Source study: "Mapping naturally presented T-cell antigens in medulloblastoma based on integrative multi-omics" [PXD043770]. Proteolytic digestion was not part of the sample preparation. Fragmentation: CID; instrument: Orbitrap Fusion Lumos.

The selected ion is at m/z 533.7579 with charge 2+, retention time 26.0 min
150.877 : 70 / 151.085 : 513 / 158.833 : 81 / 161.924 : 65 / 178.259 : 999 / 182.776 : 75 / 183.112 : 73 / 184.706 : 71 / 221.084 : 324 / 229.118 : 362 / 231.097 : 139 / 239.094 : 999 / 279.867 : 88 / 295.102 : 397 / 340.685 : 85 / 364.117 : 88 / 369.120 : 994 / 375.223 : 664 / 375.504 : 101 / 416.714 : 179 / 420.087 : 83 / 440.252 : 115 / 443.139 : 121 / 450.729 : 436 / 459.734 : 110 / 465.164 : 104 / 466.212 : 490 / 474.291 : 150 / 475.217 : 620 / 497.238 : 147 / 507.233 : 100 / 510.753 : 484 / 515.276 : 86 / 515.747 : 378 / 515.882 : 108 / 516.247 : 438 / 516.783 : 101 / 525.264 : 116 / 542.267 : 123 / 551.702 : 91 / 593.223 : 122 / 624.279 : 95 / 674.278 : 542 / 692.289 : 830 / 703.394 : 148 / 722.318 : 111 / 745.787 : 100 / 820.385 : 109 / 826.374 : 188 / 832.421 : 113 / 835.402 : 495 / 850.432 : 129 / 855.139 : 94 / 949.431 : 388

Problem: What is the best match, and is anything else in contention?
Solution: SEM[Oxidation]TQVKEV - 0.99

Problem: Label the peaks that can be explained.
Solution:
229.12	y2-H2O+
364.12	b3+
375.22	y3+
416.71	y7-H2O++
465.16	b4+
466.21	b8-H2O++
474.29	y4+
475.22	b8++
593.22	b5+
674.28	b6-H2O+
692.29	b6+
703.39	y6+
820.39	b7+
832.42	y7-H2O+
850.43	y7+
949.43	b8+

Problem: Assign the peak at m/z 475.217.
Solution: m/z: 475.217 | Ion: b8++ | Description: the first 8 residues (SEMTQVKE), charge 2+

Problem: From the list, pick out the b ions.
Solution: b3, b4, b5, b6, b7 and b8.

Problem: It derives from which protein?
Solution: Sulfite oxidase, mitochondrial (SUOX, P51687), residues 270 to 278.